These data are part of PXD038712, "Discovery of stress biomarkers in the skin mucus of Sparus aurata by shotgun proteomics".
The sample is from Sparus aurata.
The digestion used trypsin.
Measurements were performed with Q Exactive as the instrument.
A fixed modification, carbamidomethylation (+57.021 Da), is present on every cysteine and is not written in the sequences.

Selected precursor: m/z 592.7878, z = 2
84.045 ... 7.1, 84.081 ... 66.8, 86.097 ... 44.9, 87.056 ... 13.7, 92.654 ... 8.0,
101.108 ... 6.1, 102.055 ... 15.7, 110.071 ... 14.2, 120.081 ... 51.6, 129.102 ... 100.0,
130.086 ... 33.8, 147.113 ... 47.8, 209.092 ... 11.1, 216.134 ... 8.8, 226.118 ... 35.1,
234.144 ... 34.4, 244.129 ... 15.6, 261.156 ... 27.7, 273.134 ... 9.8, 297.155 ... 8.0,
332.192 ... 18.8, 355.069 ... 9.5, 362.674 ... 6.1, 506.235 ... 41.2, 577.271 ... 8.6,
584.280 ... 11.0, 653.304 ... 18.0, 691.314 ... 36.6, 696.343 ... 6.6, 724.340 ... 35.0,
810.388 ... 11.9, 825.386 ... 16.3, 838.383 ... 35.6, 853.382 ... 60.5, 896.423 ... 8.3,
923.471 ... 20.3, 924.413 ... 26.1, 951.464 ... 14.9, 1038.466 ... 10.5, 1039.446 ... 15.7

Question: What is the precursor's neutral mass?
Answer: Taking the proton mass 1.00728 off the m/z and then multiplying by 2 gives 1183.561 Da.

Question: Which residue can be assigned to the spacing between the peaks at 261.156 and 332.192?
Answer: The gap comes to 71.036. The residue that fits is alanine (A), residue mass 71.037.

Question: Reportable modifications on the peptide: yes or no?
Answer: None to report.

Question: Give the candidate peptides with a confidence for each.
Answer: RFSDFAEANK
Reliability: 0.99

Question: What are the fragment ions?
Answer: 84.045 [imm E-H2O]; 84.081 [imm K-NH3]; 87.056 [imm N]; 101.108 [imm K]; 102.055 [imm E]; 120.081 [imm F]; 129.102 [y1-H2O]; 130.086 [y1-NH3]; 147.113 [y1]; 244.129 [y2-NH3]; 261.156 [y2]; 332.192 [y3]; 362.674 [b6++]; 506.235 [b4]; 584.280 [prec-NH3++]; 653.304 [b5]; 696.343 [a6]; 724.340 [b6]; 825.386 [a7]; 853.382 [b7]; 896.423 [a8]; 924.413 [b8]; 1038.466 [b9]
Likely also present: RQYENFISK [z=2] - 234.144 [y2]; 577.271 [b4]; 691.314 [b5]; 838.383 [b6]; 951.464 [b7]